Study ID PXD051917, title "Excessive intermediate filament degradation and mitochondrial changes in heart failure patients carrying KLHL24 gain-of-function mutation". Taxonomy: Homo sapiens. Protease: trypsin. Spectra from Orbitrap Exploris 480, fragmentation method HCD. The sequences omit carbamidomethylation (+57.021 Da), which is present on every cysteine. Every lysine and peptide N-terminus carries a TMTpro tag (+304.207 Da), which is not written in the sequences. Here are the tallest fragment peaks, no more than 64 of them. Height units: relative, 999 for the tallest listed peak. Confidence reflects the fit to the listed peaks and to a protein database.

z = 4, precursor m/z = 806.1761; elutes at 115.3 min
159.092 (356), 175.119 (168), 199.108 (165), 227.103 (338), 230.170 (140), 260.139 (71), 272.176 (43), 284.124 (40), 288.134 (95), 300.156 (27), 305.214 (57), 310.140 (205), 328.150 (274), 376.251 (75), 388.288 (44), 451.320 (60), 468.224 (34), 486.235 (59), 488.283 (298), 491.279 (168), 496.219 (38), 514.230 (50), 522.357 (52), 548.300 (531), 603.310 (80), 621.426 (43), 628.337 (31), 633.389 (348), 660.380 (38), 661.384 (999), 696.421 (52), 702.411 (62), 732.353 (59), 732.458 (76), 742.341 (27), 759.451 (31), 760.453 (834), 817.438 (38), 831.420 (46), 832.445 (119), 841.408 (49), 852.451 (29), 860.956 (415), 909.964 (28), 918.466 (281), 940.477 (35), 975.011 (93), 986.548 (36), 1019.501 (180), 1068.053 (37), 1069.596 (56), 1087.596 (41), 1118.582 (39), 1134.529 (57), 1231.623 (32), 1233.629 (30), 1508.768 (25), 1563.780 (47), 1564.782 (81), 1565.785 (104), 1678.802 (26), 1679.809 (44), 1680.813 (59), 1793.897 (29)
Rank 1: ADGIVPETWIDGPKDTSVEDALER
Match probability: 0.99
Runners-up: -
Mods: only the fixed ones | Elemental formula: C129[13C]14H227N31[15N]4O48 | Monoisotopic mass: 3220.6749 Da | Explained intensity: 80% | Backbone bonds with an ion: 17 of 23 | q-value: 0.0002 | Species: Homo sapiens | Order taken from the database: P6-E7, I10-D11, P13-K14, T16-S17, A21-E23
Fragment ions:
159.092 356 W immonium
175.119 168 y1
199.108 165 internal PE-CO
227.103 338 internal PE
230.170 140 ?
260.139 71 internal TW-CO
272.176 43 ?
284.124 40 ?
288.134 95 internal TW
300.156 27 internal DAL
305.214 57 intact tag
310.140 205 internal PET-H2O
328.150 274 internal PET
376.251 75 b1
388.288 44 ?
451.320 60 ?
468.224 34 ?
486.235 59 ?
488.283 298 y4
491.279 168 b2
496.219 38 ?
514.230 50 internal PETW
522.357 52 ?
548.300 531 b3
603.310 80 y5
621.426 43 ?
628.337 31 ?
633.389 348 a4
660.380 38 ?
661.384 999 b4
696.421 52 ?
702.411 62 internal DGPK
732.353 59 y6
732.458 76 a5
742.341 27 internal PETWID
759.451 31 ?
760.453 834 b5
817.438 38 ?
831.420 46 y7
832.445 119 y12^2+
841.408 49 ?
852.451 29 ?
860.956 415 y13^2+
909.964 28 y14-NH3^2+
918.466 281 ?
940.477 35 ?
975.011 93 y15^2+
986.548 36 b7
1019.501 180 y9
1068.053 37 y16^2+
1069.596 56 ?
1087.596 41 b8
1118.582 39 y17^2+
1134.529 57 y10
1231.623 32 y19^2+
1233.629 30 ?
1508.768 25 ?
1563.780 47 ?
1564.782 81 ?
1565.785 104 ?
1678.802 26 ?
1679.809 44 ?
1680.813 59 ?
1793.897 29 ?